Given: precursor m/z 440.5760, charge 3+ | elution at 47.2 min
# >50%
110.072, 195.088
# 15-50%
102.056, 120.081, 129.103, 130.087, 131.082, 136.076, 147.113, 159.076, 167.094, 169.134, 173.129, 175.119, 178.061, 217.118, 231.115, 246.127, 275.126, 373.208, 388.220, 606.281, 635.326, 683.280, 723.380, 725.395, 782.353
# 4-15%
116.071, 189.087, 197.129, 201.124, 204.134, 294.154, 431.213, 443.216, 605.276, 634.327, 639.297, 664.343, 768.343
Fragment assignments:
147.113 → y1
204.134 → y2
388.220 → y4
725.395 → y7
195.088 → b2
294.154 → b3
129.103 → y1-H2O
130.087 → y1-NH3
664.343 → b7-H2O
167.094 → a2
110.072 → immonium H
Top hit: GHVTSLSIHPSGK (confident)
Chemical formula: C57H94N18O18
Monoisotopic mass: 1318.6993 Da
Error: +5.2 ppm
Share of listed intensity explained: 39%
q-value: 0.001
Protein match: p21-activated protein kinase-interacting protein 1-like (PAK1IP1, Q5ZKU8)
Organism: Gallus gallus

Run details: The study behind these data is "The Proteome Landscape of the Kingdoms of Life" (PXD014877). Recorded for this sample: organism: Gallus gallus; fraction: high-pH fraction 7. The peptides result from digestion with trypsin. Acquisition: HCD on Q Exactive.